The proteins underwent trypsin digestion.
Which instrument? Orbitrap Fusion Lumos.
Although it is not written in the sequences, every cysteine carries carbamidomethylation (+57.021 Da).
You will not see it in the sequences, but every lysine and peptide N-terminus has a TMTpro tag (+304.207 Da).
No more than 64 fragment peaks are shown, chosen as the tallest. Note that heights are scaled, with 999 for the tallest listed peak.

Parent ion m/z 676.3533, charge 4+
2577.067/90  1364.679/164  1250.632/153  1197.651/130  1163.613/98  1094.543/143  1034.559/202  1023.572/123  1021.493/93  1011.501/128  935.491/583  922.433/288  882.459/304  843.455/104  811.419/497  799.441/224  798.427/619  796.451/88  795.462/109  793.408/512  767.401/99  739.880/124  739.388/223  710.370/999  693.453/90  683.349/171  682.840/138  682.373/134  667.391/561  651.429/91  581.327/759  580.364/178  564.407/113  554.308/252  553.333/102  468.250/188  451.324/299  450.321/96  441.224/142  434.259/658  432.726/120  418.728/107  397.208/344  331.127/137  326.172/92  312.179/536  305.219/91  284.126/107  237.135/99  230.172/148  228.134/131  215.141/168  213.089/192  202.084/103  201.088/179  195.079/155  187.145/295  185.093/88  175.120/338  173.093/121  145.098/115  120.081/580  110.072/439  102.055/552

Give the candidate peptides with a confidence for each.
EFETAETLLNSEVHMLLEHR - 99%

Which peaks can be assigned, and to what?
y1 +R 175.12
y2 +H 312.18
y3 +E 441.22
y4 +L 554.31
y5 +L 667.39
y6 +M 798.43
y7 +H 935.49
y7++ 468.25
y8 +V 1034.56
y9 +E 1163.61
y10 +S 1250.63
y11 +N 1364.68
y11++ 682.84
y12++ +L 739.39
b1 +E 434.26
b2 +F 581.33
b3 +E 710.37
b4 +T 811.42
b5 +A 882.46
b6 +E 1011.50
b4-H2O 793.41
b7-H2O 1094.54
a2 553.33
a3 682.37
int TA-CO 145.10
int TA 173.09
int TL-CO 187.15
int AE 201.09
int NS 202.08
int TL 215.14
int LN 228.13
int VH 237.14
int NSE 331.13
Imm-E 102.06
Imm-H 110.07
Imm-F 120.08